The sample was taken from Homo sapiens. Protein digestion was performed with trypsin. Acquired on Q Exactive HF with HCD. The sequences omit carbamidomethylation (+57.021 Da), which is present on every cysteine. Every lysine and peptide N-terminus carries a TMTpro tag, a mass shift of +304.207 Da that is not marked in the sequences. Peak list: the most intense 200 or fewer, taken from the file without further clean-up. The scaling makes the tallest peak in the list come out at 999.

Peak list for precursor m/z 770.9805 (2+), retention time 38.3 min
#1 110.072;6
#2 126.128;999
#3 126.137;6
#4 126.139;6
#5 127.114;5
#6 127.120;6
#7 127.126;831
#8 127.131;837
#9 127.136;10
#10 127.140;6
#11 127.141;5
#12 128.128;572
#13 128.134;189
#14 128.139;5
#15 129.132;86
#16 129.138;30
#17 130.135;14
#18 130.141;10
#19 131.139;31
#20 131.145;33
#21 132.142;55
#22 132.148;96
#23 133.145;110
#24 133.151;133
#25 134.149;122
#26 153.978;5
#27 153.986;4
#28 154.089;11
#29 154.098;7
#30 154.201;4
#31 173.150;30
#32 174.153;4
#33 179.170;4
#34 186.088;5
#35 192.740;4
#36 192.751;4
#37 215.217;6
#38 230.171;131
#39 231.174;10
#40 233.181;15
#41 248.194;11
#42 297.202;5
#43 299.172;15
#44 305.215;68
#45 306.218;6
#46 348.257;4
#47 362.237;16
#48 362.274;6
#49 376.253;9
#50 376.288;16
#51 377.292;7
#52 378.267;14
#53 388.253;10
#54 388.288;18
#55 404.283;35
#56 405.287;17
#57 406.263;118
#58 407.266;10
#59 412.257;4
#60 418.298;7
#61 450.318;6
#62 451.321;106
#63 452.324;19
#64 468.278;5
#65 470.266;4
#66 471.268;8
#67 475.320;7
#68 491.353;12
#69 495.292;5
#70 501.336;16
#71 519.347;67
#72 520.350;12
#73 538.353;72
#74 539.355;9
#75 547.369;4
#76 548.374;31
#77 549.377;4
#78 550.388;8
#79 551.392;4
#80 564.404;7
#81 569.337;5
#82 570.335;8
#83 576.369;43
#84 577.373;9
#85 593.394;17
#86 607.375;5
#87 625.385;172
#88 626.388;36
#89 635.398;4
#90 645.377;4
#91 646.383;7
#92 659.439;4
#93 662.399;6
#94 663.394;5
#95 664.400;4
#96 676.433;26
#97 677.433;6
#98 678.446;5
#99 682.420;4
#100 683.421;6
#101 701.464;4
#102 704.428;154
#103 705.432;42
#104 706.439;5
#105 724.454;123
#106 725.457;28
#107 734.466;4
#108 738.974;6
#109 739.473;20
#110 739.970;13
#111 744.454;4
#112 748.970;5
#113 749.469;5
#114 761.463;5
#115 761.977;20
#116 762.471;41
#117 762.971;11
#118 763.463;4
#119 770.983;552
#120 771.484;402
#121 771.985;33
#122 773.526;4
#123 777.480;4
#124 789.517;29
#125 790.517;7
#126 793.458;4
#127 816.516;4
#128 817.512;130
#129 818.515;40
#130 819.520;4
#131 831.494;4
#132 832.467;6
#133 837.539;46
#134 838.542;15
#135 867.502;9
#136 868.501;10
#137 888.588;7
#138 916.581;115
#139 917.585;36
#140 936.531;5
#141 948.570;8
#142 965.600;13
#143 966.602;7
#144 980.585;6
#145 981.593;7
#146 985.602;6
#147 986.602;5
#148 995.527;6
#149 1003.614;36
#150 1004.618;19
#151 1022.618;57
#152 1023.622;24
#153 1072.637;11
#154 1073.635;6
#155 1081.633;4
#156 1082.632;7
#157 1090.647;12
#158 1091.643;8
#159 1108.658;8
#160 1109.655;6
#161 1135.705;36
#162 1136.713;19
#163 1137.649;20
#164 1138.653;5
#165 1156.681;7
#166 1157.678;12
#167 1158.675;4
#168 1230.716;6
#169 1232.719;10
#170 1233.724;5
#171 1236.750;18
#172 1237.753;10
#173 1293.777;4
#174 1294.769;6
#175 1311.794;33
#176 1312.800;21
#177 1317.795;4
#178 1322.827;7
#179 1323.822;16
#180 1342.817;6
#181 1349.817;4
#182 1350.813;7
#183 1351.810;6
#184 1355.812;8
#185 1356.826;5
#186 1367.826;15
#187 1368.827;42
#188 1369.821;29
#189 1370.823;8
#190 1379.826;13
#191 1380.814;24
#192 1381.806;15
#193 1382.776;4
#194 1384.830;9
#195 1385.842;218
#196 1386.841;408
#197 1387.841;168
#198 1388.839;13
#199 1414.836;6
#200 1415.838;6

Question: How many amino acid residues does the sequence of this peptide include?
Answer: It contains 9 residues.

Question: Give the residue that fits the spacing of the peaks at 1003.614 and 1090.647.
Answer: A gap of 87.033 fits serine (S), residue mass 87.032.

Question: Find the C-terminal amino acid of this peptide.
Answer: Lysine (K).

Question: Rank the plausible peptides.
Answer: {"TLGQIVSSK": "secure"}

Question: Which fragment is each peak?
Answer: 126.128 [tag reporter] | 126.137 [tag reporter] | 127.120 [tag reporter] | 127.126 [tag reporter] | 127.131 [tag reporter] | 127.136 [tag reporter] | 127.140 [tag reporter] | 128.128 [tag reporter] | 128.134 [tag reporter] | 128.139 [tag reporter] | 129.132 [tag reporter] | 129.138 [tag reporter] | 130.135 [tag reporter] | 130.141 [tag reporter] | 131.139 [tag reporter] | 131.145 [tag reporter] | 132.142 [tag reporter] | 132.148 [tag reporter] | 133.145 [tag reporter] | 133.151 [tag reporter] | 134.149 [tag reporter] | 186.088 [GQ internal] | 299.172 [LGQ internal] | 305.215 [whole tag] | 306.218 [whole tag M+1] | 378.267 [a1] | 406.263 [b1] | 407.266 [b1 M+1] | 412.257 [LGQI internal] | 451.321 [y1] | 452.324 [y1 M+1] | 491.353 [a2] | 501.336 [b2-H2O] | 519.347 [b2] | 520.350 [b2 M+1] | 538.353 [y2] | 539.355 [y2 M+1] | 548.374 [a3] | 549.377 [a3 M+1] | 576.369 [b3] | 577.373 [b3 M+1] | 607.375 [y3-H2O] | 625.385 [y3] | 626.388 [y3 M+1] | 676.433 [a4] | 677.433 [a4 M+1] | 704.428 [b4] | 705.432 [b4 M+1] | 706.439 [y4-H2O] | 724.454 [y4] | 725.457 [y4 M+1] | 761.977 [precursor-H2O++] | 762.471 [precursor-NH3++] | 762.971 [precursor-NH3++ M+1] | 770.983 [precursor++] | 771.484 [precursor++ M+1] | 771.985 [precursor++ M+2] | 789.517 [a5] | 790.517 [a5 M+1] | 817.512 [b5] | 818.515 [b5 M+1] | 819.520 [b5 M+2] | 837.539 [y5] | 838.542 [y5 M+1] | 888.588 [a6] | 916.581 [b6] | 917.585 [b6 M+1] | 948.570 [y6-NH3] | 965.600 [y6] | 966.602 [y6 M+1] | 985.602 [b7-H2O] | 986.602 [b7-H2O M+1] | 1003.614 [b7] | 1004.618 [b7 M+1] | 1022.618 [y7] | 1023.622 [y7 M+1] | 1072.637 [b8-H2O] | 1073.635 [b8-H2O M+1] | 1090.647 [b8] | 1091.643 [b8 M+1] | 1135.705 [y8] | 1136.713 [y8 M+1]

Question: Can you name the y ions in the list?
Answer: y1, y2, y3, y4, y5, y6, y7 and y8.

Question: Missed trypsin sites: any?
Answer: No site was missed.

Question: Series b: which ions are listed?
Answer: b1, b2, b3, b4, b5, b6, b7 and b8.

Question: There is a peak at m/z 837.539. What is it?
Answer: m/z 837.539 is due to y5, that is, the last 5 residues (IVSSK), charge 1+.